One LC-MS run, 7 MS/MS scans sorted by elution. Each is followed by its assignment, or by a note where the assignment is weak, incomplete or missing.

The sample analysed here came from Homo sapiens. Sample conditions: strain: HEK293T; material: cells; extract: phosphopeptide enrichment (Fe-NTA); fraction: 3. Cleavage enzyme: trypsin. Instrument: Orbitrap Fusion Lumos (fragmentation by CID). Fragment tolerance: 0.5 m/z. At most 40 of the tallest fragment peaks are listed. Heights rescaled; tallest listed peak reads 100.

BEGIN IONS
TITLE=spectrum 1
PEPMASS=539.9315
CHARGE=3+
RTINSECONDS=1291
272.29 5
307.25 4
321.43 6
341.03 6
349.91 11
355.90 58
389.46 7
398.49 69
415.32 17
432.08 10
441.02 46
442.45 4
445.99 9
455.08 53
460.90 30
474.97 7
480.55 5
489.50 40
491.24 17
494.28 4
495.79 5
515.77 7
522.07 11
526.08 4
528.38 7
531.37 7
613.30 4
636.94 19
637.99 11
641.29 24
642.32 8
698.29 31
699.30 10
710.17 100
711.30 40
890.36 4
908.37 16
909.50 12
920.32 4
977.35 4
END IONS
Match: (tmt)-GQPEGPLPSSS(ph)PR (tentative, 50%); (tmt)-GQPEGPLPS(ph)SSPR (speculative, 25%); (tmt)-GQPEGPLPSS(ph)SPR (speculative, 20%)
The site of the modification is ambiguous.
Peak labels for the leading candidate:
272.29,y2
341.03,y3-H3PO4
349.91,b5++
355.90,y6++
398.49,b6++
415.32,b2
445.99,b7-H2O++
455.08,b7++
460.90,y8++
489.50,y9++
526.08,y4
641.29,b4
642.32,b4 13C
698.29,b5
699.30,b5 13C
710.17,y6
711.30,y6 13C
890.36,b7-H2O
908.37,b7
920.32,y8
977.35,y9

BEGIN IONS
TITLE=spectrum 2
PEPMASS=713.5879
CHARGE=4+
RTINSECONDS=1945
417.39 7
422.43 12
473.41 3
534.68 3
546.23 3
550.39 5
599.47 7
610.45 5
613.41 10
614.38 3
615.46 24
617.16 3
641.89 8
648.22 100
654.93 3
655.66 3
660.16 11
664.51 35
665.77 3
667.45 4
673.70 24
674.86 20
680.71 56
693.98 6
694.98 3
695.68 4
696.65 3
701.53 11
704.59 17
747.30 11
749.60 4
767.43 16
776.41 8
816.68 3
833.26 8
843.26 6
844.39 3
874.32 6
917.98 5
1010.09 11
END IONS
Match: (tmt)-TGGPAYGPSSDVSTASETES(ph)EK(tmt)R (speculative, 35%); (tmt)-TGGPAYGPSSDVSTAS(ph)ETESEK(tmt)R (speculative, 25%); (tmt)-TGGPAYGPSSDVSTASET(ph)ESEK(tmt)R (speculative, 15%); (tmt)-TGGPAYGPSSDVST(ph)ASETESEK(tmt)R (speculative, 10%)
The site of the modification is ambiguous.
Peak labels for the leading candidate:
610.45,b11++
613.41,b5
614.38,b5 13C
660.16,b12++ or y17-H3PO4+++
673.70,y16+++ or y9++
747.30,y18+++
767.43,y11++
776.41,b6
833.26,b7 or b16++
874.32,y13++
917.98,y14++
1010.09,y16++

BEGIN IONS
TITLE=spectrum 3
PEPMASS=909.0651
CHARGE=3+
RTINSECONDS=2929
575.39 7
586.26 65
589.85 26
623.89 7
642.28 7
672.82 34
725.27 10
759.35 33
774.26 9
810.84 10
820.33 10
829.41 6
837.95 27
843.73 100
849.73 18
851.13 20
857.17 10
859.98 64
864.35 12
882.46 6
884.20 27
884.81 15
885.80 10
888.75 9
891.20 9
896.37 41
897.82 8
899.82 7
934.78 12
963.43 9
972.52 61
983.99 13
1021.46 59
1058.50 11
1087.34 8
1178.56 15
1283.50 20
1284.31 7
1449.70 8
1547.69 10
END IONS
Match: (tmt)-MRS(ph)PPGENPS(ph)PQGELPSPESSR (good, 90%)
Peak labels:
575.39,y5
586.26,b3-H3PO4
642.28,y12++
672.82,b10-H3PO4++
759.35,y7
774.26,y14++
896.37,y16++
934.78,b15-H3PO4++
972.52,y19-H3PO4++
1021.46,y19++
1058.50,y10
1178.56,b8
1283.50,y12
1284.31,y12 13C
1449.70,y14-H3PO4
1547.69,y14

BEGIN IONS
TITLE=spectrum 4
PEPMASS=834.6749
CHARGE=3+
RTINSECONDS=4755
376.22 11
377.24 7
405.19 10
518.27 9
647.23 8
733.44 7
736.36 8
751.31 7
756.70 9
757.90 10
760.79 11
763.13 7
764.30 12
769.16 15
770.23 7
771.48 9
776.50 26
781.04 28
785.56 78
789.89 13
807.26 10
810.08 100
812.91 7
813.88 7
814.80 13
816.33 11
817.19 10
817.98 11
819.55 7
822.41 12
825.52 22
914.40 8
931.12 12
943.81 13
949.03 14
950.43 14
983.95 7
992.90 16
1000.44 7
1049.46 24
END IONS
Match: (tmt)-NTFTAWSDEES(ph)DYEIDDR (tentative, 60%); (tmt)-NTFTAWS(ph)DEESDYEIDDR (speculative, 30%)
The site of the modification is ambiguous.
Peak labels for the leading candidate:
405.19,y3
518.27,y4
647.23,y5
733.44,y11++
736.36,a5
764.30,b5
776.50,y12++
810.08,y6
943.81,b14-H3PO4++
950.43,b6
983.95,b14-H2O++
992.90,b14++
1000.44,b15-H3PO4++
1049.46,b15++

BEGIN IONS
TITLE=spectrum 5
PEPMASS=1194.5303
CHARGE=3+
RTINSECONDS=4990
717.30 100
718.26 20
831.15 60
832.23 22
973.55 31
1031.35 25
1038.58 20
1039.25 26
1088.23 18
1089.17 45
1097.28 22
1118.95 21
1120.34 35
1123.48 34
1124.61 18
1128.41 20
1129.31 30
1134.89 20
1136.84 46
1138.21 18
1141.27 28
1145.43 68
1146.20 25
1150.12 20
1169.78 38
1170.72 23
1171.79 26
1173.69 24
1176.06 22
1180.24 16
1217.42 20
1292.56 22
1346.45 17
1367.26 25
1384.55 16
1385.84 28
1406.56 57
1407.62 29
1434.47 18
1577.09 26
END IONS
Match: (tmt)-ENFAS(ph)TEEESSNESLLVNSSSSLNPEQTSR (tentative, 40%); (tmt)-ENFAST(ph)EEESSNESLLVNSSSSLNPEQTSR (speculative, 20%); (tmt)-ENFASTEEESSNES(ph)LLVNSSSSLNPEQTSR (speculative, 10%); (tmt)-ENFASTEEES(ph)SNESLLVNSSSSLNPEQTSR (speculative, 10%)
The site of the modification is ambiguous.
Peak labels for the leading candidate:
717.30,y6
718.26,y6 13C
831.15,y7
832.23,y7 13C
973.55,b15-H2O++
1031.35,y9
1039.25,b16++ or b17-H3PO4++
1088.23,b7 or b17++
1118.95,y21++
1145.43,b18++
1217.42,b8
1292.56,y12
1346.45,b9
1367.26,b23-H2O++
1384.55,b24-H3PO4++
1406.56,y13
1407.62,y13 13C

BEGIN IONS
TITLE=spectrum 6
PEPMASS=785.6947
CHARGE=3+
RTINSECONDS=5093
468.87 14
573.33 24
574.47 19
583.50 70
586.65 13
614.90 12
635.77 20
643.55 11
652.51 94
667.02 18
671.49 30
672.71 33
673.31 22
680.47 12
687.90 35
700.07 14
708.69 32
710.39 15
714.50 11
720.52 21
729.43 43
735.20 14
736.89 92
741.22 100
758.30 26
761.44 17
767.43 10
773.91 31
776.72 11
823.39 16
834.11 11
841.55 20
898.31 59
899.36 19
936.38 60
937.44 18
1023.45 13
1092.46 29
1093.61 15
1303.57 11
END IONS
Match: (tmt)-SIYDDISS(ph)PGLGST(ph)PLTSR (fair, 65%); (tmt)-SIYDDISS(ph)PGLGS(ph)TPLTSR (speculative, 15%)
The site of the modification is ambiguous.
Peak labels for the leading candidate:
468.87,b6++
573.33,y5
583.50,y11++
667.02,y12++
672.71,b10++
680.47,b11-H3PO4++ or a4
710.39,y13++
720.52,b11-H2O++
729.43,b11++
823.39,b5
841.55,y7
898.31,y8
899.36,y8 13C
936.38,b6
937.44,b6 13C
1023.45,b7
1092.46,b8-H3PO4
1093.61,b8-H3PO4 13C

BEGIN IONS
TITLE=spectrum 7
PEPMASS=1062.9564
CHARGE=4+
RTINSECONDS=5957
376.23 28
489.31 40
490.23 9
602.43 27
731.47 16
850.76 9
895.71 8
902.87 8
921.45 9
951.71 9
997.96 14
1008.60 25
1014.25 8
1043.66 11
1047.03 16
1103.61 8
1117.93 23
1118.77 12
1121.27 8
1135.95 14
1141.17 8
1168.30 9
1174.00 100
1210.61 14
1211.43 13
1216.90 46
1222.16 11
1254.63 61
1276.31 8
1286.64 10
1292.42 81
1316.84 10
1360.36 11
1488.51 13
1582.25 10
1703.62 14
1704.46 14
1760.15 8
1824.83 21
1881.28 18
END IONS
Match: (tmt)-MES(ph)EGGADDSAEEGDLLDDDDNEDRGDDQLELIK(tmt) (tentative, 55%); (tmt)-MESEGGADDS(ph)AEEGDLLDDDDNEDRGDDQLELIK(tmt) (speculative, 35%)
The site of the modification is ambiguous.
Peak labels for the leading candidate:
376.23,y1
489.31,y2
602.43,y3
731.47,y4
902.87,b16-H3PO4++
921.45,y22+++
1008.60,b17++
1117.93,y17++
1174.00,y18++
1286.64,b22-H2O++
1316.84,y21++
1360.36,b23++
1488.51,b12
1582.25,y26++
1703.62,b29++ or y29++
1760.15,b30++